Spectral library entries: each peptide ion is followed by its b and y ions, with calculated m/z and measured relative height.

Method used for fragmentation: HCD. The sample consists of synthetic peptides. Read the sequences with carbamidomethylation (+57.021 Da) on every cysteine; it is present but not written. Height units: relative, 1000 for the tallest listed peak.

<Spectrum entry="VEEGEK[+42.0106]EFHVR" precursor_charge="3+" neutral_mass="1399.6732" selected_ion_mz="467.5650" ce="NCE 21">
<mzs>175.1190 229.1183 274.1874 358.1609 411.2463 429.2350 493.7563 522.2671 558.3147 586.7884 651.3097 687.3573 857.4628</mzs>
<intensities>30 340 20 30 30 50 20 300 40 1000 510 40 20</intensities>
<ion>"y1" "b2" "y2" "b3" "y3" "y6++" "y7++" "y8++" "y4" "y9++" "y10++" "y5" "y6"</ion>
</Spectrum>

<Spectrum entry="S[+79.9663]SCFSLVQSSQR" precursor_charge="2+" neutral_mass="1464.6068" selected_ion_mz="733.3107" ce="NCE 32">
<mzs>175.1190 303.1775 390.2096 415.0683 477.2416 605.3002 606.2955 704.3686 817.4526 904.4847 1051.5531</mzs>
<intensities>160 80 140 190 370 610 100 700 360 780 1000</intensities>
<ion>"y1" "y2" "y3" "b3" "y4" "y5" "y10++" "y6" "y7" "y8" "y9"</ion>
</Spectrum>

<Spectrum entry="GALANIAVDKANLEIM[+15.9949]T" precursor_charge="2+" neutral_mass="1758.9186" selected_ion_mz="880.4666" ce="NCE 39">
<mzs>120.0655 129.0659 242.1499 267.1009 313.1870 380.1850 427.2299 540.3140 611.3511 953.5414 1024.5786 1138.6215</mzs>
<intensities>10 90 1000 650 260 130 180 130 50 10 40 30</intensities>
<ion>"y1" "b2" "b3" "y2" "b4" "y3" "b5" "b6" "b7" "b10" "b11" "b12"</ion>
</Spectrum>

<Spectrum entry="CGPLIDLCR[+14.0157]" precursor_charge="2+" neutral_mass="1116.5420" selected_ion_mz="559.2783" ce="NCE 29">
<mzs>189.1346 218.0594 315.1122 349.1653 428.1962 450.7522 462.2493 479.2629 541.2803 577.2762 690.3604 769.3913 803.4444 900.4971 957.5186</mzs>
<intensities>90 200 200 70 190 870 230 220 80 1000 810 20 240 530 360</intensities>
<ion>"y1" "b2" "b3" "y2" "b4" "y7++" "y3" "y8++" "b5" "y4" "y5" "b7" "y6" "y7" "y8"</ion>
</Spectrum>

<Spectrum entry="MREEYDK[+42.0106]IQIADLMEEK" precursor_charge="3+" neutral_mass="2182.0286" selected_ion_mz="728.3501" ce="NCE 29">
<mzs>147.1128 276.1554 405.1980 497.7186 536.2385 546.2341 554.2606 618.2899 649.3225 709.2974 764.3495 824.3243 835.3866 948.4706 994.4299 1076.5293 1107.5139 1189.6133 1235.5725</mzs>
<intensities>70 50 70 360 180 50 40 140 180 50 260 280 790 540 1000 460 350 60 250</intensities>
<ion>"y1" "y2" "y3" "b7++" "y4" "b4" "b8++" "b9++" "y5" "b5" "y6" "b6" "y7" "y8" "b7" "y9" "b8" "y10" "b9"</ion>
</Spectrum>

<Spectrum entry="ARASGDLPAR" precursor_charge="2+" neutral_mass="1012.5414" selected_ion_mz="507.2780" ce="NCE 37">
<mzs>175.1190 228.1455 246.1561 299.1826 343.2088 384.7036 443.2361 456.2929 471.7594 558.2631 571.3198 628.3413 671.3471 715.3734 768.3999 786.4105 839.4370</mzs>
<intensities>390 110 20 10 130 20 20 820 30 1000 30 80 310 150 30 350 90</intensities>
<ion>"y1" "b2" "y2" "b3" "y3" "b8++" "b5" "y4" "y9++" "b6" "y5" "y6" "b7" "y7" "b8" "y8" "b9"</ion>
</Spectrum>

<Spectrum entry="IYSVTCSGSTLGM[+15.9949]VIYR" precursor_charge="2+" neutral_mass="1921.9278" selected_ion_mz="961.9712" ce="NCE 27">
<mzs>175.1190 277.1547 338.1823 364.1867 451.2664 463.2551 528.2813 550.3348 564.3028 697.3702 724.3334 730.8472 754.3916 823.8975 867.4757 905.4291 968.5234 1055.5554 1112.5769 1199.6089 1359.6395 1460.6873 1559.7556 1585.7600 1646.7876</mzs>
<intensities>137 379 326 379 221 32 42 168 95 32 42 200 537 105 263 53 284 263 642 821 653 1000 116 32 263</intensities>
<ion>"y1" "b2" "y2" "b3" "y3" "b4" "y9++" "y4" "b5" "y5" "b6" "y13++" "y6" "y15++" "y7" "y16++" "y8" "y9" "y10" "y11" "y12" "y13" "y14" "b15" "y15"</ion>
</Spectrum>